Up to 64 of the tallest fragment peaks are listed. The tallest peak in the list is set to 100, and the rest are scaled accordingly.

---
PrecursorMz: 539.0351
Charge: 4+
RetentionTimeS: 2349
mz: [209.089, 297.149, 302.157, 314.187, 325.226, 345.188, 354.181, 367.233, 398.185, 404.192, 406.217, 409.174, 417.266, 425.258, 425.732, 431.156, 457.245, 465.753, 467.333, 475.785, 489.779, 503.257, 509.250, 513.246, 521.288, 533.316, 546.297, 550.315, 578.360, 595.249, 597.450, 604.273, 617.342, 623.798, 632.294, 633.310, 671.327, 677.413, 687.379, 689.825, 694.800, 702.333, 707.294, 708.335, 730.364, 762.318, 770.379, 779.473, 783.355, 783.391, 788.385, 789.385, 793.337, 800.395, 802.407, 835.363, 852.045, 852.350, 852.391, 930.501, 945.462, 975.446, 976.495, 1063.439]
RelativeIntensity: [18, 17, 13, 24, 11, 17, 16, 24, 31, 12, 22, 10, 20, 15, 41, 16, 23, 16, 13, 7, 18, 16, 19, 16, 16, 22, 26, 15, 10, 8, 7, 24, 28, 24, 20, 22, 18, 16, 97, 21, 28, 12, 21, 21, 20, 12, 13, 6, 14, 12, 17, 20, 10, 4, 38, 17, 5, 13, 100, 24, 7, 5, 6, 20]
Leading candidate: KLGAAHVVNSMDKDAAEQIR 0.90
Formula: C90H153N29O30S
Theoretical neutral mass: 2152.1059 Da
Intensity explained: 22%
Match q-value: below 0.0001
Protein's organism: Flavobacterium johnsoniae
Neutral mass: 2152.111 Da
Order taken from the database: K1-H6, V8-N9, S10-D12, A15-R20
Peak labels:
y8-17(2+) 457.245
y8(2+) 465.753
y11-17(2+) 623.798
y11(2+) 632.294
b7 677.413
y6 687.379
y14(2+) 788.385
y7 802.407
y8 930.501

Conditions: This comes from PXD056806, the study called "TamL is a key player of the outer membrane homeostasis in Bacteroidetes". Sample: Flavobacterium johnsoniae. Conditions of this sample: medium: CYE medium. Proteins were proteolysed with trypsin. The mass spectrometer used for acquisition was timsTOF Pro.